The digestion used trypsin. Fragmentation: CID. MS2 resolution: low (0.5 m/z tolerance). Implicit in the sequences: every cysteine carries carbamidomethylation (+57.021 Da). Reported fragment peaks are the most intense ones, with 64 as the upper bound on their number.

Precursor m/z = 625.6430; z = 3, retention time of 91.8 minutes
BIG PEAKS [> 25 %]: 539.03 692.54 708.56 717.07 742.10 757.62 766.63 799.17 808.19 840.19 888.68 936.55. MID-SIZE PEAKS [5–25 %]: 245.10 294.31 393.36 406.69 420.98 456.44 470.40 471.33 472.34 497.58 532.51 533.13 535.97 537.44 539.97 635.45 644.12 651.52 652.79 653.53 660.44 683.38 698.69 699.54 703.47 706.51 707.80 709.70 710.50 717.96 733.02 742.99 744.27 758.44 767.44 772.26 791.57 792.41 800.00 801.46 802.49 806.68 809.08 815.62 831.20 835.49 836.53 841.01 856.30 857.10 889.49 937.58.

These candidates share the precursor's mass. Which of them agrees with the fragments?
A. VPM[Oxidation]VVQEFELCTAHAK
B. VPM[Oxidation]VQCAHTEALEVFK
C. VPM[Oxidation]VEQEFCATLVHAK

Option B: VPM[Oxidation]VQCAHTEALEVFK.

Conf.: 0.99
Interpreted peaks: y2 = 294.31, y3 = 393.36, b8(2+) = 470.40, y9(2+) = 537.44, y5 = 635.45, y11(2+) = 652.79, y6 = 706.51, y12(2+) = 717.07, b13-18(2+) = 733.02, b13(2+) = 742.10, y13-18(2+) = 757.62, y13(2+) = 766.63, b14(2+) = 791.57, y7 = 835.49, y14(2+) = 840.19, y15(2+) = 888.68, y8 = 936.55, y8+i = 937.58